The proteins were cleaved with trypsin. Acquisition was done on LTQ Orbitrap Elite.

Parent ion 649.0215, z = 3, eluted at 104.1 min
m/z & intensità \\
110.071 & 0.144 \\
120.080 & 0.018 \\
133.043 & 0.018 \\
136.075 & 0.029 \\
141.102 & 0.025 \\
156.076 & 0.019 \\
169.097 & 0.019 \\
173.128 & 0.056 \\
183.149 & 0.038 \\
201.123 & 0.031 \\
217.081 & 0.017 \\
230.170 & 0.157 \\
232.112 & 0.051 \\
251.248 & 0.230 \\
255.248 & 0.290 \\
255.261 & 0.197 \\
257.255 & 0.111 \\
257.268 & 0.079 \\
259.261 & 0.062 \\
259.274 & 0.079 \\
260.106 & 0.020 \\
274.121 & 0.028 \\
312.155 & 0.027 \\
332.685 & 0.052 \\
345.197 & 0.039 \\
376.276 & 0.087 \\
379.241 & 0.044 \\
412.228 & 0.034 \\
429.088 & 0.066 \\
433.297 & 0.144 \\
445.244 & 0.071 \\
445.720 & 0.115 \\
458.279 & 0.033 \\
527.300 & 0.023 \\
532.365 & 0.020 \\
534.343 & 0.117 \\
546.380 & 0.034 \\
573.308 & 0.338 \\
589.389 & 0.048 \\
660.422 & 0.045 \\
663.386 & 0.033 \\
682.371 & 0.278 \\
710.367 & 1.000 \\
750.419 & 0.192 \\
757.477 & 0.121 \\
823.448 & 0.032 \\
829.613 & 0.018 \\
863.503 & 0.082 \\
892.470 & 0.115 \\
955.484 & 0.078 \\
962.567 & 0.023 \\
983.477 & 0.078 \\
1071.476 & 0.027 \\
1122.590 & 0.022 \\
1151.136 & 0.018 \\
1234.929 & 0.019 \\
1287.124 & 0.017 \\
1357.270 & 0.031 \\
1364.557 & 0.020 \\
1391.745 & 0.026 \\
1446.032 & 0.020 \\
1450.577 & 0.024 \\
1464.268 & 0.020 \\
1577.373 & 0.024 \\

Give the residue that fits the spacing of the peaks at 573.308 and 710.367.
The spacing comes out at 137.059. That corresponds to histidine (H), residue mass 137.059.

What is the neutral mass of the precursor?
Neutral mass: 1944.043 Da; formula: (m/z − 1.00728) × 3.

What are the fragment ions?
376.276 (y1 +K[TMT6plex]) | 433.297 (y2 +G) | 534.343 (y3 +T) | 663.386 (y4 +E) | 750.419 (y5 +S) | 863.503 (y6 +I) | 962.567 (y7 +V) | 1122.590 (y8 +C[Carbamidomethyl]) | 345.197 (b1 +[TMT6plex]-D) | 458.279 (b2 +L) | 573.308 (b3 +N[Deamidated]) | 710.367 (b4 +H) | 823.448 (b5 +I) | 412.228 (b5^2+) | 983.477 (b6 +C[Carbamidomethyl]) | 682.371 (a4) | 955.484 (a6) | 173.128 (int(IS-CO)) | 201.123 (int(IS)) | 217.081 (int(SE)) | 232.112 (int(C[Carbamidomethyl]V-CO)) | 260.106 (int(C[Carbamidomethyl]V)) | 274.121 (int(IC[Carbamidomethyl])) | 110.071 (imm H) | 133.043 (imm C(cam)) | 230.170 (intact tag)

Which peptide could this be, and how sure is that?
[TMT6plex]-DLN[Deamidated]HIC[Carbamidomethyl]VISETGK[TMT6plex]
Probability correct: 0.99

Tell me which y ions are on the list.
y1, y2, y3, y4, y5, y6, y7 and y8.

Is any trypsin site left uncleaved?
None were missed.

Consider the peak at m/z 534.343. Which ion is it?
Assignment for m/z 534.343: y3, i.e. the last 3 residues (TGK), charge 1+.